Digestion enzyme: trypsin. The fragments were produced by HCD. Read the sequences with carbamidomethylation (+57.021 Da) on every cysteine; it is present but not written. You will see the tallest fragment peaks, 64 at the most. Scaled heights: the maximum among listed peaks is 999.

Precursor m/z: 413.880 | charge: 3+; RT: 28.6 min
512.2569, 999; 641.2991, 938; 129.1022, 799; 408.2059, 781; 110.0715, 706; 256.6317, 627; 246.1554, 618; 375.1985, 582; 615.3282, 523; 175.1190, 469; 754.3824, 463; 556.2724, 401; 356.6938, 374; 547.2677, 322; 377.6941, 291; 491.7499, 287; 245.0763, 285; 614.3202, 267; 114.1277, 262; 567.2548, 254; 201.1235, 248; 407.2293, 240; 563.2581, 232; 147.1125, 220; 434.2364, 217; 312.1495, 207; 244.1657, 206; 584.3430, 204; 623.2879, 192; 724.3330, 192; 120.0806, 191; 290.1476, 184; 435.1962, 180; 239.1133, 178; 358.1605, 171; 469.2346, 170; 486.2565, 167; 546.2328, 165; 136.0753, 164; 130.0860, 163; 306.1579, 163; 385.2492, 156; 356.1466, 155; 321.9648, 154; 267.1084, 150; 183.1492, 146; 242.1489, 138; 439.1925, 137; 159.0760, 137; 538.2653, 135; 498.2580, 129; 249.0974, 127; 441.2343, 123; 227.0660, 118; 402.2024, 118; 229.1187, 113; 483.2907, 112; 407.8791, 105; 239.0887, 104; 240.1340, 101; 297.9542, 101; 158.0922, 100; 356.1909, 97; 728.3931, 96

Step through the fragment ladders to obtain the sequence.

Precursor (3+) at m/z 413.880: neutral mass 1238.618 Da.

The y ladder begins at 19.018 (water plus a proton) and is read from the C-terminus:
y1 175.1190: +156.1012 = R
y2 246.1554: +71.0364 = A
y3 375.1985: +129.0431 = E
y4 512.2569: +137.0584 = H
y5 641.2991: +129.0422 = E
y6 754.3824: +113.0833 = L/I
What is left from the last y ion to MH+: 485.24 = residues left unassigned

Result: <485.24>LEHEAR, incomplete where a mass is shown. I and L are not distinguished.

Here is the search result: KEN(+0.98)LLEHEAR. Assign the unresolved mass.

485.24: KEN(+0.98)L, 485.249 by calculation
Total: 1238.626 Da calculated, 1238.618 Da from the precursor.

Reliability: firm
What each peak is: 175.12: y1, 246.16: y2, 375.20: y3, 512.26: y4, 256.63: y4(2+), 641.30: y5, 754.38: y6, 377.69: y6(2+), 434.24: y7(2+), 491.75: y8(2+), 556.27: y9(2+), 486.26: b4, 158.09: y1-NH3, 623.29: y5-H2O, 312.15: y5-H2O(2+), 547.27: y9-H2O(2+), 240.13: b2-H2O, 356.15: b3-NH3, 407.88: parent-H2O(3+), 408.21: parent-NH3(3+), 201.12: int(N(+0.98)L-CO), 227.07: int(EN(+0.98)-H2O), 229.12: int(N(+0.98)L), 239.11: int(EH-CO), 245.08: int(EN(+0.98)), 249.10: int(EH-H2O), 267.11: int(EH), 358.16: int(EN(+0.98)L), 110.07: immonium H